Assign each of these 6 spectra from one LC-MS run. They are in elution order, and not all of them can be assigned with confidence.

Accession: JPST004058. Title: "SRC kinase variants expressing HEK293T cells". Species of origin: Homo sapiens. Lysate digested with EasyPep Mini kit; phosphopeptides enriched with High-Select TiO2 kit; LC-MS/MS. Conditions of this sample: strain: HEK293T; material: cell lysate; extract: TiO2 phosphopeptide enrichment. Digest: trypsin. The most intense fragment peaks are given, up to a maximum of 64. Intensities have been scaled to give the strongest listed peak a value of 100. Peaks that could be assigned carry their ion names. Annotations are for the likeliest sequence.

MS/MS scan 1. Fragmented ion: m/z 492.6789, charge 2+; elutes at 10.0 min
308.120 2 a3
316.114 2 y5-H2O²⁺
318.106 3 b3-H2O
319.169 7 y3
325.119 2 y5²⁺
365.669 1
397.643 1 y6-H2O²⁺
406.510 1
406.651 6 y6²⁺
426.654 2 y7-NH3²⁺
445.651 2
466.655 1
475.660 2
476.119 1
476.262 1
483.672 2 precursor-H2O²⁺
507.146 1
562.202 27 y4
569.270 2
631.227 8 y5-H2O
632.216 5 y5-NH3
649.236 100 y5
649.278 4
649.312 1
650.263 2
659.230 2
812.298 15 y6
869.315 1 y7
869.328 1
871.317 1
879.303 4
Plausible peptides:
#1 DGYSY(ph)GSR - 95%
Calculated mass: 983.3386 Da; Share of listed intensity explained: 87%; Bonds covered: 5 of 7; Protein: Serine/arginine-rich splicing factor 6 (SRSF6, Q13247); Position in protein: 78-85

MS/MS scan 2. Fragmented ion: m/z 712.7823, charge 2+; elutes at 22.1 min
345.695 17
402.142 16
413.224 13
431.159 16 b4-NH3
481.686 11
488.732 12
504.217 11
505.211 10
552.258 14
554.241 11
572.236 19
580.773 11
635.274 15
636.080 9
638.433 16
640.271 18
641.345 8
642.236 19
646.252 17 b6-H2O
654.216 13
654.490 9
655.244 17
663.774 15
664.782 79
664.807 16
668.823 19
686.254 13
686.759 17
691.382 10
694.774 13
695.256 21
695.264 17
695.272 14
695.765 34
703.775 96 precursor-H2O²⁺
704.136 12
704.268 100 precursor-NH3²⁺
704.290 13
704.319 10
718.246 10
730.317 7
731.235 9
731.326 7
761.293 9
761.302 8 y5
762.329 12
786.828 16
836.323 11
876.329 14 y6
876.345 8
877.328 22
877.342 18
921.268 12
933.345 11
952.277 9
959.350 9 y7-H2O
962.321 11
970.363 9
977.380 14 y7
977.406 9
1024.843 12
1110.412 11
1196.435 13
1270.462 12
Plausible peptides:
#1 QTSMTDFY(ph)HSK - 80%
#2 QTSMTDFYHS(ph)K - 10%
Protein: Cyclin-dependent kinase inhibitor 1 (CDKN1A, P38936); Position in protein: 144-154

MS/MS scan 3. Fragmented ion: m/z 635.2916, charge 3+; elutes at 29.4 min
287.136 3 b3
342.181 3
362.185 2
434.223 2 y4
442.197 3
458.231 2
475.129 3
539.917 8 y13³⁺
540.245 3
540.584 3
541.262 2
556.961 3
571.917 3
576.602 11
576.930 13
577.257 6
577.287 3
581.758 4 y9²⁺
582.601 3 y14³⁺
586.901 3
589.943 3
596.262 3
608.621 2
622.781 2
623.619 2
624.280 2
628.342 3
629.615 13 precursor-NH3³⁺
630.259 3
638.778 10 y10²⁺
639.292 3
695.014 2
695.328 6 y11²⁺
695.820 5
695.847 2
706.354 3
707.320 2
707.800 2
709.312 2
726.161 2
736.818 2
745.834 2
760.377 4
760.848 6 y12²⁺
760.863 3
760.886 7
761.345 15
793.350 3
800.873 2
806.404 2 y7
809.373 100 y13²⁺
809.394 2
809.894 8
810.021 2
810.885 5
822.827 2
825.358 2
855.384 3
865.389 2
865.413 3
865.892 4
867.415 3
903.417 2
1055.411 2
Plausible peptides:
#1 TGQPMINLY(ph)TDRETGK - 90%
Calculated mass: 1902.8547 Da; Share of listed intensity explained: 46%; Bonds covered: 8 of 15; Protein: RNA-binding protein FUS (FUS, P35637); Position in protein: 317-332

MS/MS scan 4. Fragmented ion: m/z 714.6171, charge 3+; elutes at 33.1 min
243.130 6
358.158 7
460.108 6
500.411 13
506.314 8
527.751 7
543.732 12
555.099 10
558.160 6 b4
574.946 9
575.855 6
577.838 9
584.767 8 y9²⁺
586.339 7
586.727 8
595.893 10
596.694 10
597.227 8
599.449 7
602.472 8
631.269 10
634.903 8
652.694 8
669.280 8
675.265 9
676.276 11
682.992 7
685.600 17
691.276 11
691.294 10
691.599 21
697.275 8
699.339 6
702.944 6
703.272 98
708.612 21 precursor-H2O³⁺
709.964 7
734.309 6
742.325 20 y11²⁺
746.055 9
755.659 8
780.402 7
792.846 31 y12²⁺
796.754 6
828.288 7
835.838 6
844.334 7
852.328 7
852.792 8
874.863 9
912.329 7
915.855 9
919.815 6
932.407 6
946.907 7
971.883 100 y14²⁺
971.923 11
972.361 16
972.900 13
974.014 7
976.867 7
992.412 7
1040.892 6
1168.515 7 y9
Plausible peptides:
#1 AQDY(ph)TWEDHGY(ph)SLIQR - 90%
Calculated mass: 2140.8293 Da; Share of listed intensity explained: 25%; Bonds covered: 4 of 15; Protein: Sestrin-2 (SESN2, P58004); Position in protein: 339-354

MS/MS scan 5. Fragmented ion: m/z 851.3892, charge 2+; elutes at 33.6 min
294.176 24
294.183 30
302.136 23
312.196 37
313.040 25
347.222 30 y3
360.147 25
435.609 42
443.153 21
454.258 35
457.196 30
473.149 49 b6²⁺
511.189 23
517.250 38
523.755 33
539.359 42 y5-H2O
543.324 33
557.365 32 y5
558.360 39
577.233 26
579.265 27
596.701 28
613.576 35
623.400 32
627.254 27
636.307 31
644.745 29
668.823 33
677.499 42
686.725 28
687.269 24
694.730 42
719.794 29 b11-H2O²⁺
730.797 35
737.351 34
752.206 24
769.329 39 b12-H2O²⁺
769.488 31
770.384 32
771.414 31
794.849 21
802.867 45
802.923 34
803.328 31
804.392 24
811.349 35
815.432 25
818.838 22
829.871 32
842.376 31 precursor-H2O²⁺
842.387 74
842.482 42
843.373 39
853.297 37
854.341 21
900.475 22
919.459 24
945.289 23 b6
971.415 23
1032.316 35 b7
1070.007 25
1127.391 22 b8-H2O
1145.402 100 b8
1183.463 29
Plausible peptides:
#1 RSTY(ph)NY(ph)SLPITVK - 70%
#2 RS(ph)TYNY(ph)SLPITVK - 5%
#3 RST(ph)YNY(ph)SLPITVK - 5%
Protein: General transcription factor 3C polypeptide 5 (GTF3C5, Q9Y5Q8); Position in protein: 342-354

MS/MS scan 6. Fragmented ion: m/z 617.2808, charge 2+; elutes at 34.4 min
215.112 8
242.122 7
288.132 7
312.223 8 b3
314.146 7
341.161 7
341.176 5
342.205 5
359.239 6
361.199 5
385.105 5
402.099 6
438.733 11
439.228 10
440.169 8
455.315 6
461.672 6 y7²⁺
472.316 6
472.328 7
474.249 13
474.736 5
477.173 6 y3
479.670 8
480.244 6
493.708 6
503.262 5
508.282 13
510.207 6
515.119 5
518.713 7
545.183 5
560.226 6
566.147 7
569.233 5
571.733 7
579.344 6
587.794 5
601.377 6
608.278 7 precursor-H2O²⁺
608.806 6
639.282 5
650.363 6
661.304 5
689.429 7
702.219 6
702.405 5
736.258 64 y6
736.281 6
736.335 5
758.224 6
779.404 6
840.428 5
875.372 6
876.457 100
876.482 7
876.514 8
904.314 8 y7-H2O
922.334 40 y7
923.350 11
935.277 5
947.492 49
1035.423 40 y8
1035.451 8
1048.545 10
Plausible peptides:
#1 VVLWGSDY(ph)SK - 90%
Calculated mass: 1232.5479 Da; Share of listed intensity explained: 26%; Bonds covered: 4 of 9; Protein: Echinoderm microtubule-associated protein-like 2 (EML2, O95834); Position in protein: 318-327
Likely also present: WTAPEAALYGR (2+, m/z 617.81): y6 at 650.363, y7 at 779.404, b8 at 840.428, y8 at 876.457, y9 at 947.492, y10 at 1048.545